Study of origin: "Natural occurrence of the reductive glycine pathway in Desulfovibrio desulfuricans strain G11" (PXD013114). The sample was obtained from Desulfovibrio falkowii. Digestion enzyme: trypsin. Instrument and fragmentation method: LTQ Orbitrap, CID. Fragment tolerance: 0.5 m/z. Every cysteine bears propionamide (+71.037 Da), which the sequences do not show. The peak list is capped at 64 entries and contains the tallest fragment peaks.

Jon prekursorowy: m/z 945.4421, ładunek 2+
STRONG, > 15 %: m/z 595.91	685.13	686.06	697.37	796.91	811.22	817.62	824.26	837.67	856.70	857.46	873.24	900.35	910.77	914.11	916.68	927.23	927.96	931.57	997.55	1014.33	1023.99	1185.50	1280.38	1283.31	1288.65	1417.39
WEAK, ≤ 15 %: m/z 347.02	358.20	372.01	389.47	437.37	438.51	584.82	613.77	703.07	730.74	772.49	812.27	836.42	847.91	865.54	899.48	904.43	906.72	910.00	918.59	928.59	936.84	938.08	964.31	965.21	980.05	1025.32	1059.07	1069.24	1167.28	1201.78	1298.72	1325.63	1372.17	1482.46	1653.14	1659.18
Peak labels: 389.47: y(3), 817.62: y(7), 931.57: y(8), 1288.65: y(11), 372.01: b(3), 703.07: b(6), 685.13: b(6)-H2O, 1185.50: b(10)-NH3
Shortlist: {"QENTETQQNELGEIEK": 0.99}
PTMs: none
Molecular formula: C76H124N22O34
Theoretical neutral mass: 1888.8650 Da
Mass error: +2.4 ppm
Explained intensity: 13%
Bond coverage: 6 of 15
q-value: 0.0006
Taxon: Desulfovibrio falkowii
Neutral mass: 1888.870 Da